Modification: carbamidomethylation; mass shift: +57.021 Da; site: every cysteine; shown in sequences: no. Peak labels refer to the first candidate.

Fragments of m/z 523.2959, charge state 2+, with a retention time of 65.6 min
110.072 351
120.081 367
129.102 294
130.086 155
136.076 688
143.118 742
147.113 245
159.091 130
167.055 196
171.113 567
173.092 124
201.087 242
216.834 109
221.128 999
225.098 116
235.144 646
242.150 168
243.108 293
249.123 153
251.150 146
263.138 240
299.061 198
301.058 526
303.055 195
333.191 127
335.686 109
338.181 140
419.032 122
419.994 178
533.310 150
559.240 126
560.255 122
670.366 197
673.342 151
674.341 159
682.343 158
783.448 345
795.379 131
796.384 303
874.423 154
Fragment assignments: 110.072: immonium H, 129.102: y1-H2O, 130.086: y1-NH3, 136.076: immonium Y, 147.113: y1, 159.091: immonium W, 235.144: a2, 263.138: b2, 333.191: y2, 335.686: y5^2, 338.181: internal LHS, 533.310: y4, 670.366: y5, 783.448: y6
Call: YVLHSLWK (99%)
Modifications: none
Elemental formula: C52H76N12O11
Monoisotopic mass: 1044.5757 Da
Explained intensity: 36%
Backbone bonds with an ion: 5 of 7
Protein match: isoleucine--tRNA ligase (A0A0F7SEW6)
Residues: 846-853
Order not shown by the fragments: Y1-V2, S5-L6

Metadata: Sample organism: Phaffia rhodozyma. Recorded for this sample: strain: CBS 6938; genotype: wild type; material: cells; time: 12 h culture; extract: K-ε-GG ubiquitin remnant peptide enrichment. Digestion of the proteins employed trypsin. The instrument in this experiment was Q Exactive HF-X; ions were fragmented by HCD.